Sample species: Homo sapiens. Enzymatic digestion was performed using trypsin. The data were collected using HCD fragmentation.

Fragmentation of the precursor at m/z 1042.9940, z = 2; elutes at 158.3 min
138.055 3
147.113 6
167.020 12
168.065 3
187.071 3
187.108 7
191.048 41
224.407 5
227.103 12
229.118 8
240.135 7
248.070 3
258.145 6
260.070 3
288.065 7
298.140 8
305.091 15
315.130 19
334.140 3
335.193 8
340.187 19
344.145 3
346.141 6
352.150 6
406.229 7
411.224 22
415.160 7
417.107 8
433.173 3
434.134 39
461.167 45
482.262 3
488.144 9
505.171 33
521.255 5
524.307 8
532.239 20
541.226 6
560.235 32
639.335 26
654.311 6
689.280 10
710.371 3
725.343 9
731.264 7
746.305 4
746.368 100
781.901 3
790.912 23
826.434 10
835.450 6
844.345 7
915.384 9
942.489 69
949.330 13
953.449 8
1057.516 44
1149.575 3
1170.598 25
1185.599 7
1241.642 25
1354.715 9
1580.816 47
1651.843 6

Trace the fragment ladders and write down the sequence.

Precursor m/z 1042.9940, charge 2+, neutral mass 2083.973 Da.

Here is the y series, read from the C-terminus and starting from water plus a proton (19.018):
y1 147.113: +128.095 = K
y3 335.193: +188.080 = a gap, perhaps G + M, or S + T
y4 406.229: +71.036 = A
y5 521.255: +115.026 = D
y7 746.368: +225.113 = a gap, perhaps P + Q
y9 942.489: +196.121 = a gap, perhaps P + V
y10 1057.516: +115.027 = D
y11 1170.598: +113.082 = L/I
y12 1241.642: +71.044 = A
y13 1354.715: +113.073 = L/I
y15 1580.816: +226.101 = a gap, perhaps E + P
y16 1651.843: +71.027 = A
From the last y ion up to MH+: 433.14 = an unresolved gap

b fragments, read from the N-terminus, starting with one proton (1.007):
b1 191.048: +190.041 = M(+15.99) with the terminal +43.01
b2 248.070: +57.022 = G
b3 305.091: +57.021 = G
b4 434.134: +129.043 = E
b5 505.171: +71.037 = A
b7 731.264: +226.093 = a gap, perhaps E + P
b8 844.345: +113.081 = L/I
b9 915.384: +71.039 = A

Partial sequence: [Carbamyl]-M[Oxidation]GGEA[gap 226.093]LALD[gap 196.121][gap 225.113]DA[gap 188.080]K. L is written for L/I.

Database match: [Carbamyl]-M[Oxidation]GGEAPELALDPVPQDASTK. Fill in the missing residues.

- PE: calculated 226.095, observed 226.093
- PV: calculated 196.121, observed 196.121
- PQ: calculated 225.111, observed 225.113
- ST: calculated 188.080, observed 188.080
Its calculated mass is 2083.973 Da, and the precursor gives 2083.973.

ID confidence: 0.99
Peaks accounted for: 147.11 y_1; 187.07 int(GE); 191.05 b_1; 227.10 int(PE); 229.12 int(LD); 248.07 b_2; 298.14 int(EAP); 305.09 b_3; 315.13 int(QDA); 335.19 y_3; 340.19 int(PEL); 406.23 y_4; 411.22 int(APEL); 434.13 b_4; 505.17 b_5; 521.26 y_5; 524.31 int(PELAL); 639.34 int(PELALD); 731.26 b_7; 746.37 y_7; 781.90 y_15-H2O 2+; 790.91 y_15 2+; 826.43 y_16 2+; 844.35 b_8; 915.38 b_9; 942.49 y_9; 1057.52 y_10; 1170.60 y_11; 1241.64 y_12; 1354.72 y_13; 1580.82 y_15; 1651.84 y_16